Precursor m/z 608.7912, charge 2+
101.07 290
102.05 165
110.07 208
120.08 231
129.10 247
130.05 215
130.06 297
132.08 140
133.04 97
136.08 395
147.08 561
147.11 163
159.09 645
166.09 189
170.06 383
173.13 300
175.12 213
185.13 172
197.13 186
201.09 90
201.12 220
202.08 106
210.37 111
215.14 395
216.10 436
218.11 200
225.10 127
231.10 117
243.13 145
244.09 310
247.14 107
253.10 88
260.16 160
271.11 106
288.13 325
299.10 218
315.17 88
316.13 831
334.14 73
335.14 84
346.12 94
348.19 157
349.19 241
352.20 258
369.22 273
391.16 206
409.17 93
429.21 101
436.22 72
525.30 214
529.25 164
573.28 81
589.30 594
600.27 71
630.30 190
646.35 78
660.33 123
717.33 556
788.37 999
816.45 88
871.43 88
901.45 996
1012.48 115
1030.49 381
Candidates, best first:
- WEIASTC(cam)PPR - 0.99
Modifications: carbamidomethylation on C7
Monoisotopic mass: 1215.5706 Da
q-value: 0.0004
Protein: IgLON family member 5-like (LOC116289939, A0A6P8H8H7)
Ions assigned: y1 at 175.12, y3 at 369.22, y4 at 529.25, y5 at 630.30, y6 at 717.33, y7 at 788.37, y8 at 901.45, y9 at 1030.49, b2 at 316.13, b3 at 429.21, y3-NH3 at 352.20, y9-H2O at 1012.48, a2 at 288.13, p-NH3++ at 600.27, Imm-E at 102.05, Imm-C(cam) at 133.04, Imm-W at 159.09

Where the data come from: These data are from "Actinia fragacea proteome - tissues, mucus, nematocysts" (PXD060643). The analysed material came from Actinia fragacea. Recorded for this sample: extract: SDT buffer protein extract, trypsin digest. Cleavage enzyme: trypsin. Mass spectrometer: Q Exactive HF. Fragmentation method: HCD.